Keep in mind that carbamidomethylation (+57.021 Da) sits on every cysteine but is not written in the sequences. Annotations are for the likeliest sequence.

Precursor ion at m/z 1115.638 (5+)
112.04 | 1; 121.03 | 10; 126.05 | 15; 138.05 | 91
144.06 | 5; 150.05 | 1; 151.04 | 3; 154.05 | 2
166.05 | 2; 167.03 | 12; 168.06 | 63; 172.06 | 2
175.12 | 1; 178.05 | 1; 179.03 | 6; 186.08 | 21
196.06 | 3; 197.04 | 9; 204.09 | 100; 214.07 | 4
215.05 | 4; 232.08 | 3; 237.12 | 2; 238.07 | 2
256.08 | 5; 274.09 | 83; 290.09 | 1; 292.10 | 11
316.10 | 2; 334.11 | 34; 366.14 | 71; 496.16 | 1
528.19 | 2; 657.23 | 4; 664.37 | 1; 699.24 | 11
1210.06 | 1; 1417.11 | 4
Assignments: none made
ID: unassigned
Neutral mass: 5573.154 Da

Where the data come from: In terms of species, the sample is from Equus caballus. The study compares the protein composition and the site-specific N-glycosylation of four commercial pregnant mare serum gonadotropin (equine chorionic gonadotropin) products by proteomics. Each product is one run, analysed for protein identification and glycopeptides. 50 µg of each product digested by modified FASP (3K MWCO filter, DTT reduction, iodoacetamide alkylation) with trypsin or GluC for 16 h, C18 ZipTip desalting; LC-MS/MS on Q Exactive. Sample details: material: pregnant mare serum gonadotropin product; product: company B. The digestion used trypsin. Instrument: Q Exactive.